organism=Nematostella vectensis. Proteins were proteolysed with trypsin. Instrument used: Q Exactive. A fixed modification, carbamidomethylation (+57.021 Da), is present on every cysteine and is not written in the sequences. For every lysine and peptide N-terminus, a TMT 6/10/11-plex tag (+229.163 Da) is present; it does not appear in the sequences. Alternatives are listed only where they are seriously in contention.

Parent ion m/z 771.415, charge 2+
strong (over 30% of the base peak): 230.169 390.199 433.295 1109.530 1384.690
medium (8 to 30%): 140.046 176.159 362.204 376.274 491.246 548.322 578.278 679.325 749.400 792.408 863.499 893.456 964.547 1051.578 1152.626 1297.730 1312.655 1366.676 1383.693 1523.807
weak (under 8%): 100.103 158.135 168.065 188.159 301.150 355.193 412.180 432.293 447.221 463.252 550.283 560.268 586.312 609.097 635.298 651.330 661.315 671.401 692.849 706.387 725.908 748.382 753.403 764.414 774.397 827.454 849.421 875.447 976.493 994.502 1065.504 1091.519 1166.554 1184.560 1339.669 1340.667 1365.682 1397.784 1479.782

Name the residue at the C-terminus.
Lysine, K.

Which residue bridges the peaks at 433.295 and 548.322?
The distance between the peaks is 115.027, which fits the residue mass of aspartate (D), 115.027.

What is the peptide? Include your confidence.
CTSTITTDGK
Est. probability: 0.99
Alternative assignments: n/a

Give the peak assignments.
376.274 = y1, 433.295 = y2, 548.322 = y3, 863.499 = y6, 964.547 = y7, 1051.578 = y8, 1152.626 = y9, 390.199 = b1, 491.246 = b2, 578.278 = b3, 679.325 = b4, 792.408 = b5, 893.456 = b6, 994.502 = b7, 1109.530 = b8, 1166.554 = b9, 560.268 = b3-H2O, 661.315 = b4-H2O, 774.397 = b5-H2O, 875.447 = b6-H2O, 976.493 = b7-H2O, 1091.519 = b8-H2O, 362.204 = a1, 463.252 = a2, 550.283 = a3, 651.330 = a4, 764.414 = a5, 230.169 = cleaved tag

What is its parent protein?
Calcium-transporting ATPase (NEMVEDRAFT_v1g166010, A7S3H9), residues 548 to 557.

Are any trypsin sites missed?
No, none.

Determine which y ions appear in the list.
y1, y2, y3, y6, y7, y8 and y9.

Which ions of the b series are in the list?
b1, b2, b3, b4, b5, b6, b7, b8 and b9.